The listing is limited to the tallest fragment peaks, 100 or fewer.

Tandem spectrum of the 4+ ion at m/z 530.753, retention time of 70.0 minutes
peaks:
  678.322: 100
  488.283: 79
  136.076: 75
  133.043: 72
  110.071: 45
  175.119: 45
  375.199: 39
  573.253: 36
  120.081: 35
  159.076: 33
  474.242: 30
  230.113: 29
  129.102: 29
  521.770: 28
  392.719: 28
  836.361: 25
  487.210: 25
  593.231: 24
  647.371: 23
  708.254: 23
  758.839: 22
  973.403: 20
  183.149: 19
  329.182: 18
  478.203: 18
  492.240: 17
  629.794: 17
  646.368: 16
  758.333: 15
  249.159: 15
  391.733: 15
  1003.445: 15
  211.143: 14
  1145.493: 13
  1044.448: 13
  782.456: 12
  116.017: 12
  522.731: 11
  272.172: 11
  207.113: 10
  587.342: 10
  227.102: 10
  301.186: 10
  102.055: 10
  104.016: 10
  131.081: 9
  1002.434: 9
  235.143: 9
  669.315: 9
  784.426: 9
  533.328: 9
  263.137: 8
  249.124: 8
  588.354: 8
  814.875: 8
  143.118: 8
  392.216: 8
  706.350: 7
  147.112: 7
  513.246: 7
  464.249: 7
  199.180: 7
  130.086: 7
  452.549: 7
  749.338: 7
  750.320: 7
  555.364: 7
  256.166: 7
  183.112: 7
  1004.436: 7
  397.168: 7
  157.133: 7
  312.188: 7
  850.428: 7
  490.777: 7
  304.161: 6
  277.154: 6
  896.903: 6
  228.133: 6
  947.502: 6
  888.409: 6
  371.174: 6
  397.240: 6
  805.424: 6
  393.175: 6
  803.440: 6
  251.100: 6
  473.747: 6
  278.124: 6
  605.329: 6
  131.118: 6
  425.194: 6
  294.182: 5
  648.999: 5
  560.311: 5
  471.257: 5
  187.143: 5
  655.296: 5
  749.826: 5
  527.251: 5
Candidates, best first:
- TGAVYLC(cam)PLTAHKDDC(pam)ER - likely
Observed mass: 2118.983 Da
Fragment assignments:
102.055,imm E
110.071,imm H
131.081,a2
133.043,imm C(cam)
136.076,imm Y
159.076,b2
175.119,y1
183.149,PL-CO internal
211.143,PL internal
228.133,GAV internal
230.113,b3
235.143,VY-CO internal
249.159,YL-CO internal
263.137,VY internal
277.154,YL internal
294.182,PLT-H2O internal
301.186,a4
304.161,y2
312.188,PLT internal
329.182,b4
371.174,LC(cam)P internal
452.549,y11^3
464.249,a5
474.242,b5-H2O
478.203,y3
487.210,y7^2
492.240,b5
522.731,y8^2
573.253,y9^2
593.231,y4
605.329,b6
629.794,y10^2
669.315,y11-H2O^2
678.322,y11^2
708.254,y5
749.338,y12-H2O^2
749.826,y12-NH3^2
758.333,y12^2
758.839,y12^2+i
814.875,y13^2
836.361,y6
973.403,y7
1044.448,y8
1145.493,y9

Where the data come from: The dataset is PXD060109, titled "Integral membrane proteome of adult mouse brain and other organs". The sample material stems from Mus musculus. Experimental condition: genotype: wild type; material: intestine; extract: integral membrane fraction (carbonate-extracted); time: adult. Digestion: trypsin.